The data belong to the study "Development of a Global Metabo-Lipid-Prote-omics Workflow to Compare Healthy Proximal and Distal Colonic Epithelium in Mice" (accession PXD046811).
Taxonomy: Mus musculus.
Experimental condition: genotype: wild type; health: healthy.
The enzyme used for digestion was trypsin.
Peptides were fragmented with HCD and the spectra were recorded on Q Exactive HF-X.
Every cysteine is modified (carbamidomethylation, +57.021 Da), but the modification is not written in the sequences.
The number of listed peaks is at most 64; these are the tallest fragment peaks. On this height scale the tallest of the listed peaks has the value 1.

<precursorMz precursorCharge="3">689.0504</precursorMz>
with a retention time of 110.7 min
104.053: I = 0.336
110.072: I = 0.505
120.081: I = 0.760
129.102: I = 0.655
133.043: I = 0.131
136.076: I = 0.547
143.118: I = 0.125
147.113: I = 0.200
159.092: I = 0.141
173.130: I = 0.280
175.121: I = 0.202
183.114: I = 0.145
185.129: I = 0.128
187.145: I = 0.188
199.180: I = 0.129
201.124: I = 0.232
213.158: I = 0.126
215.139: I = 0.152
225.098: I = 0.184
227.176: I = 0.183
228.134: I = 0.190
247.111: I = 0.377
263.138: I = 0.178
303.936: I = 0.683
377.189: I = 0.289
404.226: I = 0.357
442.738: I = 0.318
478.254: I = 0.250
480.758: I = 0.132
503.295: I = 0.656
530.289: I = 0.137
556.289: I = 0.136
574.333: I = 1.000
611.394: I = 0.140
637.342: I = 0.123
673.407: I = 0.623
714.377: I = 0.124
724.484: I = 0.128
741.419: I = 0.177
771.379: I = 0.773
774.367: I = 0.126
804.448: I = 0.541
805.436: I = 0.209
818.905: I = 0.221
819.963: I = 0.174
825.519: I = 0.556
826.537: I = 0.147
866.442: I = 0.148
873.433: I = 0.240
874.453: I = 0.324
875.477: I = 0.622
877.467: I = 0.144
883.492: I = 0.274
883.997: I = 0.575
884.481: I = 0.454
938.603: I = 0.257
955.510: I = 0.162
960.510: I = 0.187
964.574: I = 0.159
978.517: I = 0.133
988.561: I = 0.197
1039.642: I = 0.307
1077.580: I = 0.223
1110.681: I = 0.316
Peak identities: 175.121 y1 | 404.226 y3 | 503.295 y4 | 574.333 y5 | 673.407 y6 | 804.448 y7 | 875.477 y8 | 988.561 y9 | 215.139 b2 | 877.467 b7 | 978.517 b8 | 1077.580 b9 | 960.510 b8-H2O | 480.758 b8-H2O^2 | 530.289 b9-H2O^2 | 187.145 a2 | 104.053 imm(M) | 136.076 imm(Y)
Assignment: LTKEELYTVLAMVAVTQR (confident)
PTMs: none; Matched intensity: 34%; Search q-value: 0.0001; Organism: Mus musculus; Precursor neutral mass: 2064.129 Da; Order taken from the database: L1-T2, K3-Y7, T16-Q17